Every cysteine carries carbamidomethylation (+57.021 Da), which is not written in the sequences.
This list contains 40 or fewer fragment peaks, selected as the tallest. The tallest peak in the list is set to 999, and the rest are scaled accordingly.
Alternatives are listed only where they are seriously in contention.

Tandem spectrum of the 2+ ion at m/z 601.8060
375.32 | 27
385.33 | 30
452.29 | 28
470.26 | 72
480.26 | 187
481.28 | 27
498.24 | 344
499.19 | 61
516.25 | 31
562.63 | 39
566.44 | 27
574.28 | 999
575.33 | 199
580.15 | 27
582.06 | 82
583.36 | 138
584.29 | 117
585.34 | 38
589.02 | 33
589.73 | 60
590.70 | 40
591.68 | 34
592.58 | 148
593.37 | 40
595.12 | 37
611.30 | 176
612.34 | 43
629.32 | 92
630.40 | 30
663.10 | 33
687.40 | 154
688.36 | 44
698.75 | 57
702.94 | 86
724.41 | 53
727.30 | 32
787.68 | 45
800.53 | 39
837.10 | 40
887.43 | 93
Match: EWSLIPDSQK [highly likely, 90%]
PTMs: none; Theoretical neutral mass: 1201.5979 Da; Observed mass: 1201.597 Da
Peak labels:
574.28	y5+
498.24	b4-H2O+
575.33	y5+ iso1
611.30	b5-H2O+
687.40	y6+
592.58	parent-H2O++
887.43	y8+
629.32	b5+
499.19	b4-H2O+ iso1
688.36	y6+ iso1
612.34	b5-H2O+ iso1
800.53	y7+
516.25	b4+
630.40	b5+ iso1

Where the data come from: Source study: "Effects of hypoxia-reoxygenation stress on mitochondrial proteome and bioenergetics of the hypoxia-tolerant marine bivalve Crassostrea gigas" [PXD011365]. The sample was taken from Magallana gigas. Experimental condition: material: gill mitochondria; extract: phosphoprotein-enriched mitochondrial proteins. Digestion enzyme: trypsin. MS2 resolution: low (0.5 m/z tolerance).